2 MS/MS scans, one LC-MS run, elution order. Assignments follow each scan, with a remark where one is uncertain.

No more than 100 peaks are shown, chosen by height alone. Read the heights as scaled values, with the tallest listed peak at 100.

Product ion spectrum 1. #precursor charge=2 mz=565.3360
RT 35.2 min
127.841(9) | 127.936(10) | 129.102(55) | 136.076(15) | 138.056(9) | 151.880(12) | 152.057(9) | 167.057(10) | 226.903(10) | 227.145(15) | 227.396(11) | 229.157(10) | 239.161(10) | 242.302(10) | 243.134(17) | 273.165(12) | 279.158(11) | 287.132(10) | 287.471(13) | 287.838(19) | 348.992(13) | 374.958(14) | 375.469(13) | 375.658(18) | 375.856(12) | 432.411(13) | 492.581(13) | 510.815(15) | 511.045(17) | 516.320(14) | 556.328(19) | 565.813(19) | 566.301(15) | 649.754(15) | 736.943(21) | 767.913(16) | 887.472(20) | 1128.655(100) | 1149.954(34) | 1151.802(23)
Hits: not identified
Observed mass: 1128.657 Da

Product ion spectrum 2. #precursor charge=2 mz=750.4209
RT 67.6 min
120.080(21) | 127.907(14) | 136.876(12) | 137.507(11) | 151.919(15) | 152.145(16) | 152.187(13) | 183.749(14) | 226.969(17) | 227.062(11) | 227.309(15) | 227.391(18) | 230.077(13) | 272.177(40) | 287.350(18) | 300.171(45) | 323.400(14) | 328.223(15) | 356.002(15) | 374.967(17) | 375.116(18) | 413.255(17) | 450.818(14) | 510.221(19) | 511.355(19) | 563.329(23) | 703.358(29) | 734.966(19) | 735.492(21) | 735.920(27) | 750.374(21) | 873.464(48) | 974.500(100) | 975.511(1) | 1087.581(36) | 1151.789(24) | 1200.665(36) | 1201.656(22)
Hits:
#1 WLLLTGISAQQNR (very likely)
Theoretical neutral mass: 1498.8256 Da | Backbone bonds with an ion: 5 of 12 | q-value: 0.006 | Protein: Clathrin heavy chain 1 (CLTC, Q00610) | Protein's organism: Homo sapiens | Observed mass: 1498.827 Da
Annotation: [(272.177, "a2"), (300.171, "b2"), (328.223, "internal LLT"), (413.255, "b3"), (703.358, "y6"), (873.464, "y8"), (974.500, "y9"), (975.511, "y9 M+1"), (1087.581, "y10"), (1200.665, "y11")]

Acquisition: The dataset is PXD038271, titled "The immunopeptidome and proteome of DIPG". Sample species: Homo sapiens. Cell pellets lysed in IGEPAL buffer; serial immunoaffinity capture (BB7.2 then W6/32); acid elution, 5 kDa filter, C18 desalting, iRT spike; nanoLC-MS/MS on Q Exactive Plus, DDA, HCD. Experimental condition: strain: SU-DIPG43; material: cultured cells; health: diffuse intrinsic pontine glioma; medium: tumor stem medium; extract: HLA-A2 peptide pull-down (BB7.2); method: Q Exactive Plus, nanoLC-MS/MS DDA. The peptides were measured without protease digestion.